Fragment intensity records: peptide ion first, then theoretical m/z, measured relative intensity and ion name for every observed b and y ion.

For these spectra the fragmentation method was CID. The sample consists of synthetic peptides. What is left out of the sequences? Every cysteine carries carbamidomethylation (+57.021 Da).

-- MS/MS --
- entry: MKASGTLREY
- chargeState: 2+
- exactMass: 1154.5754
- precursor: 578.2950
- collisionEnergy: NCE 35
|| Product m/z || norm. int. || Ion ||
|| 182.08 || 13 || y1 ||
|| 238.12 || 1 || b5²⁺ ||
|| 260.14 || 176 || b2 ||
|| 288.64 || 1 || b6²⁺ ||
|| 311.12 || 5 || y2 ||
|| 331.18 || 110 || b3 ||
|| 341.18 || 1 || y5²⁺ ||
|| 345.19 || 1 || b7²⁺ ||
|| 413.21 || 3 || y7²⁺ ||
|| 418.21 || 46 || b4 ||
|| 423.24 || 19 || b8²⁺ ||
|| 448.73 || 2 || y8²⁺ ||
|| 467.22 || 49 || y3 ||
|| 475.23 || 17 || b5 ||
|| 487.76 || 147 || b9²⁺ ||
|| 512.77 || 273 || y9²⁺ ||
|| 576.28 || 1 || b6 ||
|| 580.31 || 21 || y4 ||
|| 681.36 || 57 || y5 ||
|| 689.37 || 20 || b7 ||
|| 738.38 || 208 || y6 ||
|| 825.41 || 435 || y7 ||
|| 845.47 || 34 || b8 ||
|| 896.45 || 1000 || y8 ||
|| 974.51 || 8 || b9 ||
|| 1024.54 || 34 || y9 ||

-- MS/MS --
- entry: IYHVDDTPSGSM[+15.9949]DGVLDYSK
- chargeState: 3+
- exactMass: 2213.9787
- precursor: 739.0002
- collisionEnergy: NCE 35
|| Product m/z || norm. int. || Ion ||
|| 234.14 || 61 || y2 ||
|| 257.14 || 3 || b4²⁺ ||
|| 277.15 || 11 || b2 ||
|| 313.16 || 9 || y5²⁺ ||
|| 372.17 || 7 || b6²⁺ ||
|| 391.21 || 15 || y7²⁺ ||
|| 397.21 || 254 || y3 ||
|| 414.21 || 66 || b3 ||
|| 422.70 || 10 || b7²⁺ ||
|| 448.72 || 10 || y8²⁺ ||
|| 471.22 || 45 || b8²⁺ ||
|| 512.24 || 540 || y4 ||
|| 513.28 || 314 || b4 ||
|| 514.74 || 103 || b9²⁺ ||
|| 522.24 || 168 || y9²⁺ ||
|| 543.25 || 77 || b10²⁺ ||
|| 586.76 || 99 || b11²⁺ ||
|| 594.27 || 113 || y11²⁺ ||
|| 625.32 || 792 || y5 ||
|| 628.31 || 83 || b5 ||
|| 660.28 || 224 || b12²⁺ ||
|| 686.31 || 1000 || y13²⁺ ||
|| 724.39 || 147 || y6 ||
|| 743.34 || 47 || b6 ||
|| 746.31 || 40 || b14²⁺ ||
|| 781.41 || 393 || y7 ||
|| 794.35 || 29 || y15²⁺ ||
|| 795.84 || 713 || b15²⁺ ||
|| 844.38 || 708 || b7 ||
|| 852.38 || 512 || b16²⁺ ||
|| 896.44 || 453 || y8 ||
|| 901.39 || 181 || y17²⁺ ||
|| 909.90 || 135 || b17²⁺ ||
|| 941.44 || 28 || b8 ||
|| 969.92 || 53 || y18²⁺ ||
|| 1028.47 || 164 || b9 ||
|| 1034.94 || 38 || b19²⁺ ||
|| 1043.47 || 155 || y9 ||
|| 1051.45 || 9 || y19²⁺ ||
|| 1085.49 || 82 || b10 ||
|| 1130.50 || 40 || y10 ||
|| 1172.52 || 54 || b11 ||
|| 1187.52 || 69 || y11 ||
|| 1274.56 || 46 || y12 ||
|| 1319.56 || 1 || b12 ||
|| 1371.61 || 10 || y13 ||
|| 1434.58 || 2 || b13 ||
|| 1472.66 || 1 || y14 ||
|| 1491.61 || 2 || b14 ||
|| 1587.68 || 1 || y15 ||
|| 1590.67 || 1 || b15 ||

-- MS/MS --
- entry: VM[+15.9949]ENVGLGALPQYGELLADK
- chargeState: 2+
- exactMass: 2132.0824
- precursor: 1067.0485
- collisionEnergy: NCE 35
|| Product m/z || norm. int. || Ion ||
|| 333.18 || 24 || y3 ||
|| 376.15 || 8 || b3 ||
|| 446.26 || 25 || y4 ||
|| 490.20 || 34 || b4 ||
|| 559.34 || 26 || y5 ||
|| 567.30 || 6 || y10²⁺ ||
|| 589.27 || 67 || b5 ||
|| 646.29 || 11 || b6 ||
|| 659.36 || 3 || y12²⁺ ||
|| 688.39 || 12 || y6 ||
|| 744.41 || 5 || y14²⁺ ||
|| 745.41 || 61 || y7 ||
|| 759.37 || 54 || b7 ||
|| 816.39 || 14 || b8 ||
|| 822.45 || 5 || y16²⁺ ||
|| 879.48 || 8 || y17²⁺ ||
|| 887.43 || 96 || b9 ||
|| 908.47 || 45 || y8 ||
|| 944.00 || 7 || y18²⁺ ||
|| 1000.51 || 393 || b10 ||
|| 1017.51 || 11 || y19²⁺ ||
|| 1036.53 || 26 || y9 ||
|| 1097.57 || 1 || b11 ||
|| 1133.58 || 1000 || y10 ||
|| 1225.62 || 15 || b12 ||
|| 1246.67 || 258 || y11 ||
|| 1317.70 || 74 || y12 ||
|| 1374.73 || 307 || y13 ||
|| 1388.69 || 25 || b13 ||
|| 1445.71 || 8 || b14 ||
|| 1487.81 || 47 || y14 ||
|| 1544.83 || 209 || y15 ||
|| 1574.75 || 11 || b15 ||
|| 1643.90 || 23 || y16 ||
|| 1687.84 || 15 || b16 ||
|| 1757.94 || 8 || y17 ||
|| 1800.92 || 22 || b17 ||
|| 1871.96 || 13 || b18 ||
|| 1886.99 || 6 || y18 ||
|| 1986.98 || 6 || b19 ||

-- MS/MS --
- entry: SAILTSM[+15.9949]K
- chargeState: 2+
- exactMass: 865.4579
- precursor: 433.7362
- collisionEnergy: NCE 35
|| Product m/z || norm. int. || Ion ||
|| 147.11 || 15 || y1 ||
|| 159.08 || 178 || b2 ||
|| 272.16 || 443 || b3 ||
|| 294.15 || 21 || y2 ||
|| 298.16 || 5 || y5²⁺ ||
|| 354.70 || 554 || y6²⁺ ||
|| 381.18 || 211 || y3 ||
|| 385.24 || 295 || b4 ||
|| 390.22 || 25 || y7²⁺ ||
|| 482.23 || 651 || y4 ||
|| 486.29 || 113 || b5 ||
|| 573.32 || 9 || b6 ||
|| 595.31 || 1000 || y5 ||
|| 708.40 || 610 || y6 ||
|| 720.36 || 25 || b7 ||
|| 779.43 || 4 || y7 ||

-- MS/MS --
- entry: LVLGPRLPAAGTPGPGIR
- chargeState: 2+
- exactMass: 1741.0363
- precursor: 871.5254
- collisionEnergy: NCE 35
|| Product m/z || norm. int. || Ion ||
|| 288.20 || 12 || y2 ||
|| 326.24 || 7 || b3 ||
|| 345.22 || 6 || y3 ||
|| 383.27 || 20 || b4 ||
|| 413.23 || 17 || y9²⁺ ||
|| 442.28 || 35 || y4 ||
|| 459.30 || 8 || b9²⁺ ||
|| 480.32 || 16 || b5 ||
|| 497.28 || 8 || y11²⁺ ||
|| 499.30 || 73 || y5 ||
|| 523.33 || 6 || b11²⁺ ||
|| 596.35 || 122 || y6 ||
|| 622.38 || 9 || b13²⁺ ||
|| 631.87 || 10 || y13²⁺ ||
|| 636.42 || 93 || b6 ||
|| 680.40 || 22 || y14²⁺ ||
|| 697.40 || 28 || y7 ||
|| 749.50 || 74 || b7 ||
|| 754.42 || 63 || y8 ||
|| 765.45 || 1000 || y16²⁺ ||
|| 784.47 || 16 || b17²⁺ ||
|| 814.98 || 70 || y17²⁺ ||
|| 825.46 || 47 || y9 ||
|| 846.56 || 29 || b8 ||
|| 896.49 || 35 || y10 ||
|| 917.59 || 37 || b9 ||
|| 988.63 || 30 || b10 ||
|| 993.55 || 360 || y11 ||
|| 1045.65 || 46 || b11 ||
|| 1106.63 || 71 || y12 ||
|| 1146.70 || 198 || b12 ||
|| 1243.75 || 48 || b13 ||
|| 1262.73 || 6 || y13 ||
|| 1300.77 || 75 || b14 ||
|| 1359.79 || 7 || y14 ||
|| 1397.83 || 10 || b15 ||
|| 1416.81 || 3 || y15 ||
|| 1454.85 || 9 || b16 ||
|| 1529.89 || 23 || y16 ||
|| 1567.93 || 41 || b17 ||

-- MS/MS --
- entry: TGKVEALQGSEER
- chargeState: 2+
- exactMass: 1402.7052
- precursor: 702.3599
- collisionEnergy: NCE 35
|| Product m/z || norm. int. || Ion ||
|| 287.17 || 140 || b3 ||
|| 304.16 || 63 || y2 ||
|| 350.21 || 21 || b7²⁺ ||
|| 353.16 || 22 || y6²⁺ ||
|| 386.24 || 392 || b4 ||
|| 414.23 || 19 || b8²⁺ ||
|| 433.20 || 56 || y3 ||
|| 486.26 || 38 || b10²⁺ ||
|| 515.28 || 287 || b5 ||
|| 520.24 || 125 || y4 ||
|| 550.78 || 23 || b11²⁺ ||
|| 559.28 || 57 || y10²⁺ ||
|| 577.26 || 658 || y5 ||
|| 586.32 || 200 || b6 ||
|| 615.30 || 101 || b12²⁺ ||
|| 623.33 || 375 || y11²⁺ ||
|| 651.84 || 187 || y12²⁺ ||
|| 705.32 || 7 || y6 ||
|| 818.40 || 431 || y7 ||
|| 827.46 || 328 || b8 ||
|| 884.48 || 74 || b9 ||
|| 889.44 || 563 || y8 ||
|| 971.52 || 71 || b10 ||
|| 1018.48 || 1000 || y9 ||
|| 1100.56 || 86 || b11 ||
|| 1117.55 || 544 || y10 ||
|| 1229.60 || 154 || b12 ||

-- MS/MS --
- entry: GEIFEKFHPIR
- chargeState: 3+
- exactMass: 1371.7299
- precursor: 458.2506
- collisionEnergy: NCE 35
|| Product m/z || norm. int. || Ion ||
|| 175.12 || 21 || y1 ||
|| 187.07 || 105 || b2 ||
|| 193.13 || 30 || y3²⁺ ||
|| 261.66 || 29 || y4²⁺ ||
|| 288.20 || 15 || y2 ||
|| 300.16 || 54 || b3 ||
|| 335.20 || 23 || y5²⁺ ||
|| 385.26 || 300 || y3 ||
|| 399.24 || 156 || y6²⁺ ||
|| 426.22 || 1 || b7²⁺ ||
|| 463.76 || 46 || y7²⁺ ||
|| 494.75 || 194 || b8²⁺ ||
|| 522.31 || 59 || y4 ||
|| 537.30 || 711 || y8²⁺ ||
|| 543.27 || 5 || b9²⁺ ||
|| 576.27 || 16 || b5 ||
|| 593.84 || 1000 || y9²⁺ ||
|| 599.82 || 5 || b10²⁺ ||
|| 658.36 || 1 || y10²⁺ ||
|| 669.38 || 57 || y5 ||
|| 704.36 || 1 || b6 ||
|| 797.48 || 15 || y6 ||
|| 851.43 || 11 || b7 ||
|| 926.52 || 6 || y7 ||
|| 988.49 || 10 || b8 ||
|| 1073.59 || 1 || y8 ||

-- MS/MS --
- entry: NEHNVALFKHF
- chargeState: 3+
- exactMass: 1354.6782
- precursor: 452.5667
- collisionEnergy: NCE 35
|| Product m/z || norm. int. || Ion ||
|| 152.08 || 6 || y2²⁺ ||
|| 166.09 || 430 || y1 ||
|| 191.08 || 5 || b3²⁺ ||
|| 216.12 || 54 || y3²⁺ ||
|| 244.09 || 66 || b2 ||
|| 248.10 || 9 || b4²⁺ ||
|| 289.66 || 60 || y4²⁺ ||
|| 297.64 || 40 || b5²⁺ ||
|| 303.15 || 166 || y2 ||
|| 333.15 || 55 || b6²⁺ ||
|| 346.20 || 169 || y5²⁺ ||
|| 381.15 || 301 || b3 ||
|| 431.24 || 589 || y3 ||
|| 431.25 || 589 || y7²⁺ ||
|| 463.23 || 27 || b8²⁺ ||
|| 488.27 || 174 || y8²⁺ ||
|| 495.19 || 76 || b4 ||
|| 527.28 || 98 || b9²⁺ ||
|| 556.80 || 1000 || y9²⁺ ||
|| 578.31 || 520 || y4 ||
|| 594.26 || 169 || b5 ||
|| 595.81 || 600 || b10²⁺ ||
|| 621.32 || 91 || y10²⁺ ||
|| 665.30 || 140 || b6 ||
|| 691.39 || 261 || y5 ||
|| 762.43 || 53 || y6 ||
|| 778.38 || 19 || b7 ||
|| 861.50 || 8 || y7 ||
|| 925.45 || 2 || b8 ||
|| 975.54 || 3 || y8 ||
|| 1053.55 || 20 || b9 ||

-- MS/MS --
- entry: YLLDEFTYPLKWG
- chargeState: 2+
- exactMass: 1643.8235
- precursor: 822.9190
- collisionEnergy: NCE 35
|| Product m/z || norm. int. || Ion ||
|| 262.12 || 110 || y2 ||
|| 277.15 || 109 || b2 ||
|| 382.21 || 36 || y6²⁺ ||
|| 390.21 || 197 || y3 ||
|| 390.24 || 197 || b3 ||
|| 503.30 || 68 || y4 ||
|| 505.27 || 108 || b4 ||
|| 506.27 || 87 || y8²⁺ ||
|| 570.79 || 10 || y9²⁺ ||
|| 600.35 || 729 || y5 ||
|| 628.30 || 41 || y10²⁺ ||
|| 634.31 || 232 || b5 ||
|| 684.85 || 461 || y11²⁺ ||
|| 692.36 || 314 || b11²⁺ ||
|| 741.39 || 95 || y12²⁺ ||
|| 763.41 || 585 || y6 ||
|| 781.38 || 180 || b6 ||
|| 785.40 || 1000 || b12²⁺ ||
|| 864.46 || 241 || y7 ||
|| 882.42 || 147 || b7 ||
|| 1011.53 || 120 || y8 ||
|| 1045.49 || 572 || b8 ||
|| 1140.57 || 303 || y9 ||
|| 1142.54 || 17 || b9 ||
|| 1255.60 || 267 || y10 ||
|| 1255.62 || 267 || b10 ||
|| 1368.68 || 212 || y11 ||
|| 1383.72 || 409 || b11 ||

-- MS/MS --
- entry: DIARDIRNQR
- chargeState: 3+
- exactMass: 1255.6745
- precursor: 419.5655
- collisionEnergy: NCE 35
|| Product m/z || norm. int. || Ion ||
|| 152.09 || 1 || y2²⁺ ||
|| 175.12 || 7 || y1 ||
|| 209.11 || 1 || y3²⁺ ||
|| 229.12 || 2 || b2 ||
|| 286.15 || 1 || b5²⁺ ||
|| 287.16 || 5 || y4²⁺ ||
|| 300.16 || 1 || b3 ||
|| 303.18 || 2 || y2 ||
|| 343.71 || 1000 || y5²⁺ ||
|| 401.22 || 4 || y6²⁺ ||
|| 417.22 || 1 || y3 ||
|| 420.74 || 1 || b7²⁺ ||
|| 456.26 || 33 || b4 ||
|| 477.76 || 2 || b8²⁺ ||
|| 479.27 || 1 || y7²⁺ ||
|| 514.79 || 3 || y8²⁺ ||
|| 541.79 || 3 || b9²⁺ ||
|| 571.28 || 573 || b5 ||
|| 571.33 || 573 || y9²⁺ ||
|| 573.32 || 13 || y4 ||
|| 684.37 || 1 || b6 ||
|| 686.41 || 1 || y5 ||
|| 801.43 || 1 || y6 ||

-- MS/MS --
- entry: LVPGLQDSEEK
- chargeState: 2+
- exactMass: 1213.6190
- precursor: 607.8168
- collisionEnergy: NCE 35
|| Product m/z || norm. int. || Ion ||
|| 213.16 || 12 || b2 ||
|| 276.16 || 3 || y2 ||
|| 310.21 || 1 || b3 ||
|| 367.23 || 1 || b4 ||
|| 368.16 || 1 || y6²⁺ ||
|| 405.20 || 1 || y3 ||
|| 480.32 || 3 || b5 ||
|| 492.23 || 6 || y4 ||
|| 501.74 || 1000 || y9²⁺ ||
|| 551.27 || 1 || y10²⁺ ||
|| 723.40 || 1 || b7 ||
|| 735.32 || 4 || y6 ||
|| 810.44 || 1 || b8 ||
|| 848.40 || 1 || y7 ||
|| 905.42 || 2 || y8 ||
|| 939.48 || 1 || b9 ||
|| 1002.47 || 78 || y9 ||
|| 1068.52 || 1 || b10 ||

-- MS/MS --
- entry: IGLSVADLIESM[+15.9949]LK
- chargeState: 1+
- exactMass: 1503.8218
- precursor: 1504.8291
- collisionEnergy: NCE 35
|| Product m/z || norm. int. || Ion ||
|| 494.26 || 213 || y4 ||
|| 623.31 || 479 || y5 ||
|| 656.36 || 108 || b7 ||
|| 736.39 || 378 || y6 ||
|| 769.45 || 331 || b8 ||
|| 849.48 || 1000 || y7 ||
|| 882.53 || 572 || b9 ||
|| 964.50 || 241 || y8 ||
|| 1011.57 || 614 || b10 ||
|| 1035.54 || 389 || y9 ||
|| 1098.60 || 375 || b11 ||
|| 1134.61 || 95 || y10 ||
|| 1221.64 || 381 || y11 ||
|| 1245.64 || 324 || b12 ||
|| 1334.72 || 228 || y12 ||
|| 1358.72 || 283 || b13 ||

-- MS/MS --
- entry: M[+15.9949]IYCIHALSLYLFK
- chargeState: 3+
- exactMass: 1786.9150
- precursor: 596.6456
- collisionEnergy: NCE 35
|| Product m/z || norm. int. || Ion ||
|| 204.14 || 1 || y3²⁺ ||
|| 261.13 || 32 || b2 ||
|| 285.67 || 2 || y4²⁺ ||
|| 294.18 || 11 || y2 ||
|| 342.21 || 4 || y5²⁺ ||
|| 385.73 || 25 || y6²⁺ ||
|| 407.27 || 11 || y3 ||
|| 417.69 || 20 || b6²⁺ ||
|| 424.19 || 17 || b3 ||
|| 442.27 || 5 || y7²⁺ ||
|| 453.20 || 21 || b7²⁺ ||
|| 477.79 || 5 || y8²⁺ ||
|| 546.32 || 46 || y9²⁺ ||
|| 553.26 || 8 || b9²⁺ ||
|| 570.33 || 46 || y4 ||
|| 584.22 || 9 || b4 ||
|| 602.86 || 21 || y10²⁺ ||
|| 609.80 || 4 || b10²⁺ ||
|| 682.87 || 125 || y11²⁺ ||
|| 683.41 || 125 || y5 ||
|| 691.34 || 10 || b11²⁺ ||
|| 697.30 || 3 || b5 ||
|| 747.88 || 4 || b12²⁺ ||
|| 764.41 || 1000 || y12²⁺ ||
|| 770.44 || 65 || y6 ||
|| 820.95 || 91 || y13²⁺ ||
|| 821.41 || 91 || b13²⁺ ||
|| 834.36 || 2 || b6 ||
|| 883.53 || 32 || y7 ||
|| 905.40 || 3 || b7 ||
|| 954.57 || 34 || y8 ||
|| 1018.48 || 2 || b8 ||
|| 1091.62 || 11 || y9 ||
|| 1105.52 || 1 || b9 ||
|| 1204.71 || 5 || y10 ||
|| 1218.60 || 1 || b10 ||
|| 1364.74 || 1 || y11 ||
|| 1381.66 || 1 || b11 ||
|| 1494.75 || 1 || b12 ||

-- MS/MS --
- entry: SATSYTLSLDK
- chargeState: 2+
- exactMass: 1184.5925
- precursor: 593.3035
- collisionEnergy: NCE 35
|| Product m/z || norm. int. || Ion ||
|| 260.12 || 95 || b3 ||
|| 262.14 || 88 || y2 ||
|| 347.16 || 42 || b4 ||
|| 375.22 || 107 || y3 ||
|| 420.23 || 17 || y7²⁺ ||
|| 462.26 || 489 || y4 ||
|| 510.22 || 101 || b5 ||
|| 514.27 || 753 || y9²⁺ ||
|| 549.79 || 21 || y10²⁺ ||
|| 575.34 || 1000 || y5 ||
|| 611.27 || 47 || b6 ||
|| 676.39 || 535 || y6 ||
|| 724.35 || 164 || b7 ||
|| 811.38 || 52 || b8 ||
|| 839.45 || 422 || y7 ||
|| 924.47 || 39 || b9 ||
|| 926.48 || 443 || y8 ||
|| 1027.53 || 661 || y9 ||
|| 1039.49 || 90 || b10 ||
|| 1098.57 || 6 || y10 ||